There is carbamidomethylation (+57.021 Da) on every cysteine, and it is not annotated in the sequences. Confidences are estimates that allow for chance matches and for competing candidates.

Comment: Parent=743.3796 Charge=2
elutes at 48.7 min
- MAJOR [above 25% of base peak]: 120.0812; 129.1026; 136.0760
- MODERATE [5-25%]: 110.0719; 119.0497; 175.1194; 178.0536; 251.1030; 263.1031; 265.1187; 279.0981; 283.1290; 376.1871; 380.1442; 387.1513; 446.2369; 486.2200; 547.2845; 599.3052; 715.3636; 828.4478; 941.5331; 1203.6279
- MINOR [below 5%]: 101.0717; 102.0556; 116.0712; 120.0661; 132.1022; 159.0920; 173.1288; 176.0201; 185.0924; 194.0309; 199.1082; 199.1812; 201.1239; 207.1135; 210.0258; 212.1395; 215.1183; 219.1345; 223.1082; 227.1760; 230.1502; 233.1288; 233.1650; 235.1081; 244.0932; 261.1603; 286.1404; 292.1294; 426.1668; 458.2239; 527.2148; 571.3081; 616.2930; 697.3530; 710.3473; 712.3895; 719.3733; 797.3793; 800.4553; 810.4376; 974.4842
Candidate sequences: {"KTPSSDVLIFDYT": "near certain"}
Elemental formula: C68H104N14O23
Explained intensity: 70%
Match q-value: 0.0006
Observed mass: 1484.745 Da
Assigned peaks: {"120.0661": "y1+ +T", "283.1290": "y2+ +Y", "230.1502": "b2+ +KT", "616.2930": "b6+", "715.3636": "b7+ +V", "828.4478": "b8+ +L", "941.5331": "b9+ +I", "1203.6279": "b11+ +FD", "102.0556": "y1-H2O+", "265.1187": "y2-H2O+", "380.1442": "y3-H2O+", "527.2148": "y4-H2O+", "212.1395": "b2-H2O+", "697.3530": "b7-H2O+", "810.4376": "b8-H2O+", "800.4553": "a8+", "185.0924": "internal PS", "199.1082": "internal TP", "199.1812": "internal LI-CO", "227.1760": "internal LI", "233.1650": "internal IF-CO", "235.1081": "internal FD-CO", "251.1030": "internal DY-CO", "261.1603": "internal IF", "263.1031": "internal FD", "279.0981": "internal DY", "286.1404": "internal TPS", "376.1871": "internal IFD", "387.1513": "internal PSSD", "426.1668": "internal FDY", "486.2200": "internal PSSDV", "599.3052": "internal PSSDVL", "120.0812": "imm F", "136.0760": "imm Y"}

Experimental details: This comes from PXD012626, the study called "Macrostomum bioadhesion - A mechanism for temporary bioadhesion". Derived from Macrostomum lignano. Sample details: strain: DV1; material: tail tissue; extract: deglycosylated. Protease used: Lys-N. Recorded with HCD fragmentation (instrument: Q Exactive).